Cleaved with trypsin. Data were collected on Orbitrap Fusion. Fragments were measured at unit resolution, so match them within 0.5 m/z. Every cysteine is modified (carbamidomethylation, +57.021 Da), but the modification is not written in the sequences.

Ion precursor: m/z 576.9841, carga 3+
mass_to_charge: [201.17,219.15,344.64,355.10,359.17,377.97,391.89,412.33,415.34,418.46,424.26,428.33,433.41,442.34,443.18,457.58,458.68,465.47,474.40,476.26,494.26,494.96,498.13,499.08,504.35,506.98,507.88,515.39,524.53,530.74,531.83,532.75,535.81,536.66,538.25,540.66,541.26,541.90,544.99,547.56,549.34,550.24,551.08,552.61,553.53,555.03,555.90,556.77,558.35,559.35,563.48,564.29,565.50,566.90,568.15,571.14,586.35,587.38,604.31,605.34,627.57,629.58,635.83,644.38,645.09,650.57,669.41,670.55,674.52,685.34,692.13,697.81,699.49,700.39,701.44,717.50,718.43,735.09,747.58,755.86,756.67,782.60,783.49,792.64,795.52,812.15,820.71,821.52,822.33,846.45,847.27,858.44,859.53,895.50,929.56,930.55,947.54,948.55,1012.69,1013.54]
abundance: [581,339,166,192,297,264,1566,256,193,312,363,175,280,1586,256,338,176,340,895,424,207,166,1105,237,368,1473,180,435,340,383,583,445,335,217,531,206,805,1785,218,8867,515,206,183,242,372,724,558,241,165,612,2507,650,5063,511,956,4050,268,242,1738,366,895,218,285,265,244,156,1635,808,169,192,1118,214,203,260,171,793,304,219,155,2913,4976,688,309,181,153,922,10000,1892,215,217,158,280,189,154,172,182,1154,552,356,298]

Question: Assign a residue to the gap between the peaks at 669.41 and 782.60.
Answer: The residue matching the gap of 113.19 is leucine or isoleucine (L/I), residue mass 113.08.

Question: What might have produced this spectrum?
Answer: DKVVNILTELKEQEA, very strong, 99%

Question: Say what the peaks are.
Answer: 820.71 = b14(2+); 547.56 = b14(3+); 571.14 = precursor-H2O(3+); 755.86 = b13(2+); 563.48 = b10(2+); 604.31 = y5; 669.41 = b6; 442.34 = b4 or b8(2+); 391.89 = b7(2+); 506.98 = b9(2+); 947.54 = y8; 692.13 = b12(2+); 498.13 = b9-H2O(2+); 474.40 = y8(2+); 627.57 = b11(2+); 670.55 = b6+i; 717.50 = y6; 782.60 = b7; 201.17 = y2-H2O; 948.55 = y8+i; 476.26 = y4; 605.34 = y5+i; 1012.69 = b9; 219.15 = y2; 783.49 = b7+i; 718.43 = y6+i; 586.35 = y5-H2O; 644.38 = y11(2+); 700.39 = y6-NH3; 846.45 = y7

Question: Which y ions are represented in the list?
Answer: y2, y4, y5, y6, y7, y8 and y11.

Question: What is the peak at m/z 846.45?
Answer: m/z 846.45 is due to y7, that is, the last 7 residues (ELKEQEA), charge 1+.

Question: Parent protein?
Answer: NADH-quinone oxidoreductase subunit NuoE (nuoE, A0ABT5ULJ0), residues 158 to 172; number of other genes with the same peptide: 2.